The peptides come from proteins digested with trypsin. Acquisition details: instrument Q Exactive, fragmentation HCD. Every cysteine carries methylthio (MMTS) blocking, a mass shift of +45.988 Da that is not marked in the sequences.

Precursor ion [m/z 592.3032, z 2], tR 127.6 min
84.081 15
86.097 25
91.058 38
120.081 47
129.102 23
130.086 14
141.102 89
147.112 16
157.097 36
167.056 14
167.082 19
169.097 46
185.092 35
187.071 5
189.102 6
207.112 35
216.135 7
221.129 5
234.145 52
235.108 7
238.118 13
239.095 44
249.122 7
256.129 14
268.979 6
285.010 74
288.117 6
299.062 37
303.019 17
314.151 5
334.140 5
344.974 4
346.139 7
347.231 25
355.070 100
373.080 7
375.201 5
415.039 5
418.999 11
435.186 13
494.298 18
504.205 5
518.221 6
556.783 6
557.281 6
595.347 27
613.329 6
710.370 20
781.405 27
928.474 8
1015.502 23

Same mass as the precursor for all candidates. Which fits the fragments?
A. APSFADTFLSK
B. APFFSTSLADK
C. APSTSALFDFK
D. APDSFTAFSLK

(A)
Matching b and y ions: 12 for A, 4 for B, 6 for C and 7 for D.

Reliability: very high, 99%
Annotated peaks: Imm-K-17 84.081 | Imm-L/I 86.097 | Imm-F 120.081 | y1-18 129.102 | y1-17 130.086 | a2 141.102 | y1 147.112 | internal-PS-28 157.097 | internal-PS-18 167.082 | b2 169.097 | internal-PS 185.092 | internal-AD 187.071 | internal-SF-28 207.112 | y2-18 216.135 | internal-TF-28 221.129 | y2 234.145 | internal-SF 235.108 | b3-18 238.118 | internal-TF 249.122 | b3 256.129 | internal-ADT 288.117 | internal-FAD 334.140 | y3 347.231 | internal-FADT 435.186 | y4 494.298 | internal-PSFAD 518.221 | y10(2+) 556.783 | y10(2+) iso1 557.281 | y5 595.347 | y6 710.370 | y7 781.405 | y8 928.474 | y9 1015.502